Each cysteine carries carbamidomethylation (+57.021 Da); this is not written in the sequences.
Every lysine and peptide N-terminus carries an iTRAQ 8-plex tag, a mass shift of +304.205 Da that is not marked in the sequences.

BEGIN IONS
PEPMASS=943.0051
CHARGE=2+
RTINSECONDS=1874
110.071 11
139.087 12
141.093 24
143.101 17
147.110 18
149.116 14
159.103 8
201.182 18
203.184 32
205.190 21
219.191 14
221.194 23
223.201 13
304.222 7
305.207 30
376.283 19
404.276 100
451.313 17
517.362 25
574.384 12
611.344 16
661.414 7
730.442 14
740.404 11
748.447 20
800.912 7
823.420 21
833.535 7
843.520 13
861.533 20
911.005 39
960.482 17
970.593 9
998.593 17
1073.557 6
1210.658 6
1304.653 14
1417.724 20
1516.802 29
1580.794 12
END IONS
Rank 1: VLGSSIHM[Oxidation]ECK (99%)
Modifications: oxidation on M8
Intensity explained: 57%
Backbone bonds with an ion: 9 of 10
Fragment matches: 404.276: b1, 911.005: parent-CH4SO 2+, 517.362: b2, 823.420: y4-CH4SO, 748.447: b5, 861.533: b6, 1417.724: y10-CH4SO, 376.283: a1, 960.482: y5-CH4SO, 451.313: y1, 998.593: b7, 611.344: y2, 1304.653: y9-CH4SO, 730.442: b5-H2O, 843.520: b6-H2O, 574.384: b3, 110.071: H immonium, 970.593: a7, 833.535: a6, 661.414: b4

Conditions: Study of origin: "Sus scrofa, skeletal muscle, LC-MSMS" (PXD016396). The sample derives from Sus scrofa domesticus. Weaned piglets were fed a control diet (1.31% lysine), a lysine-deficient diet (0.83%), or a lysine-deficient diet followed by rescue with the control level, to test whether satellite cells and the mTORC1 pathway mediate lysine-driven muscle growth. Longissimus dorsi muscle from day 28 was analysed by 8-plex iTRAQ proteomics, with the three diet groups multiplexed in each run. Proteins were proteolysed with trypsin. Spectra were acquired by HCD fragmentation; the instrument was Orbitrap Fusion.